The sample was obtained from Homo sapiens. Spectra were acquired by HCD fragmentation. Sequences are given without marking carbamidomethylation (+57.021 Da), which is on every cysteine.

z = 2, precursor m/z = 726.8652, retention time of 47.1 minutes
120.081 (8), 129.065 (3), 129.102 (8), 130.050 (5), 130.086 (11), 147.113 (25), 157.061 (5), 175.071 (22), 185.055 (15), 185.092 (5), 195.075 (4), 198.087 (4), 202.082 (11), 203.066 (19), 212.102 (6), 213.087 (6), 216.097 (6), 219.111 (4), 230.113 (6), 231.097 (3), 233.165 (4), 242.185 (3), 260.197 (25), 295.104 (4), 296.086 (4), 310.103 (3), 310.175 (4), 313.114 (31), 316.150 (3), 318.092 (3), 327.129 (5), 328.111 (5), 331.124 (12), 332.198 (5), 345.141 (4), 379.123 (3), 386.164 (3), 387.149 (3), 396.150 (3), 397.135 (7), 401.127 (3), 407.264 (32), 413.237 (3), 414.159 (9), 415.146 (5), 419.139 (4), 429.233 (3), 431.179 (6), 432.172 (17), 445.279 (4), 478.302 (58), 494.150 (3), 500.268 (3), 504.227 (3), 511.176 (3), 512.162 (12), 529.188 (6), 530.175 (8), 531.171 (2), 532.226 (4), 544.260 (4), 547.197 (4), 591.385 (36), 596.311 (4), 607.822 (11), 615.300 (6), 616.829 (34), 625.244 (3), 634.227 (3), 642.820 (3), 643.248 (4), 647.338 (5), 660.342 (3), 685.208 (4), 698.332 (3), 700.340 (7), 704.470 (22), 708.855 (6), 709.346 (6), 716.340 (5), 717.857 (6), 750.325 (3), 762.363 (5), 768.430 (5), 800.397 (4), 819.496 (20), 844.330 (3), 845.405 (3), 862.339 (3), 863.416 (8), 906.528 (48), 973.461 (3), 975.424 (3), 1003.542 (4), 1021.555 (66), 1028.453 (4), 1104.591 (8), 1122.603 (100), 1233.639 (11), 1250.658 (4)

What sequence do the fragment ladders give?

The precursor appears at m/z 726.8652 with charge 2+; its neutral mass is 1451.716 Da.

y ions in order from the C-terminus, measured from water plus a proton (19.018):
y1 147.113: +128.095 = K
y2 260.197: +113.084 = L/I
y3 407.264: +147.067 = F
y4 478.302: +71.038 = A
y5 591.385: +113.083 = L/I
y6 704.470: +113.085 = L/I
y7 819.496: +115.026 = D
y8 906.528: +87.032 = S
y9 1021.555: +115.027 = D
y10 1122.603: +101.048 = T
y11 1250.658: +128.055 = Q
Last y -> MH+ (whole peptide): 202.07 = a gap that may be A + M, or D + S (this step gives no order)

b fragments, read from the N-terminus, starting with one proton (1.007):
b2 203.066: +202.059 = a gap that may be A + M, or D + S (this step gives no order)
b3 331.124: +128.058 = Q
b4 432.172: +101.048 = T
b5 547.197: +115.025 = D
b6 634.227: +87.030 = S
b8 862.339: +228.112 = a gap that may be D + L/I, or E + V, or M + P (this step gives no order)
b9 975.424: +113.085 = L/I

So far the sequence reads [gap 202.059]QTDSDLLAFLK, with masses in place of the unread parts. Leu and Ile weigh the same, so both are written L.

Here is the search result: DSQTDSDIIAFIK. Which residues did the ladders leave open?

DS accounts for the 202.059 gap (calc. 202.059).
Whole peptide: calculated 1451.714 Da, measured 1451.716.

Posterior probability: 99%
Annotation: 120.081 -> imm(F), 129.102 -> y1-H2O, 130.086 -> y1-NH3, 147.113 -> y1, 175.071 -> a2, 185.055 -> b2-H2O, 198.087 -> int SQ-H2O, 203.066 -> b2, 212.102 -> int QT-H2O, 216.097 -> int SQ, 219.111 -> int AF, 230.113 -> int QT, 242.185 -> y2-H2O, 260.197 -> y2, 313.114 -> b3-H2O, 316.150 -> int SDI, 318.092 -> int DSD, 327.129 -> int QTD-H2O, 331.124 -> b3, 332.198 -> int IAF, 345.141 -> int QTD, 407.264 -> y3, 413.237 -> int DIIA, 414.159 -> b4-H2O, 415.146 -> b4-NH3, 419.139 -> int TDSD, 429.233 -> int SDII, 431.179 -> int DSDI, 432.172 -> b4, 445.279 -> int IIAF, 478.302 -> y4, 529.188 -> b5-H2O, 530.175 -> b5-NH3, 547.197 -> b5, 591.385 -> y5, 616.829 -> y11-H2O++, 634.227 -> b6, 660.342 -> y12-H2O++, 704.470 -> y6, 717.857 -> prec-H2O++, 819.496 -> y7, 844.330 -> b8-H2O, 862.339 -> b8, 906.528 -> y8, 975.424 -> b9, 1003.542 -> y9-H2O, 1021.555 -> y9, 1028.453 -> b10-H2O, 1104.591 -> y10-H2O, 1122.603 -> y10, 1233.639 -> y11-NH3, 1250.658 -> y11